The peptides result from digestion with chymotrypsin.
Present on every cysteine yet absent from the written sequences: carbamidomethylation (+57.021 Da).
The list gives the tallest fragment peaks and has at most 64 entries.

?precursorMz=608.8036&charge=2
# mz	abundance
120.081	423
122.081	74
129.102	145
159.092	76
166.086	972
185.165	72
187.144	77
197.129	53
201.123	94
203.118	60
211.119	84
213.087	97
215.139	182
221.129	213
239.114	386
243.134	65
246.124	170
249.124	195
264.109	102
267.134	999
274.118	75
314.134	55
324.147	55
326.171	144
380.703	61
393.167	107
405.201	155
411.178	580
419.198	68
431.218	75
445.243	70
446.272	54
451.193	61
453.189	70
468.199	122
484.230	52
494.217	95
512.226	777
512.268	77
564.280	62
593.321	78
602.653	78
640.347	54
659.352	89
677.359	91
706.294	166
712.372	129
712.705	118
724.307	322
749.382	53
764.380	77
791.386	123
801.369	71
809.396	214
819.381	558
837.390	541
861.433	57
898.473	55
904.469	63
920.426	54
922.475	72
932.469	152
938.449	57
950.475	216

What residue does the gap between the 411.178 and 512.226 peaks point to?
Delta = 101.048; match: threonine (T) (residue mass 101.048).

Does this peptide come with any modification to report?
Negative.

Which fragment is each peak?
imm F (120.081), imm W (159.092), y1 (166.086), int. IT-CO (187.144), int. IT-H2O (197.129), int. HT-CO (211.119), int. PD (213.087), int. IT (215.139), int. HT (239.114), a2 (246.124), y2-H2O (249.124), y2 (267.134), b2 (274.118), int. TPD (314.134), int. WH (324.147), int. PDL (326.171), b3-H2O (393.167), b3 (411.178), b7²⁺ (419.198), int. HTPD (451.193), a4 (484.230), b4-H2O (494.217), b4 (512.226), b6-H2O (706.294), b6 (724.307), a7 (809.396), b7-H2O (819.381), b7 (837.390), a8 (922.475), b8-H2O (932.469), b8 (950.475)

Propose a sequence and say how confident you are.
SWHTPDLITF [high, 99%]

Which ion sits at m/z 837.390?
At m/z 837.390: b7, corresponding to the first 7 residues (SWHTPDL), charge 1+.

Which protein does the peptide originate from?
tRNA-dihydrouridine(47) synthase [NAD(P)(+)] (CELE_Y37E11B.5, Q9TYN2), residues 359 to 368.

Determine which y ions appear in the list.
y1 and y2.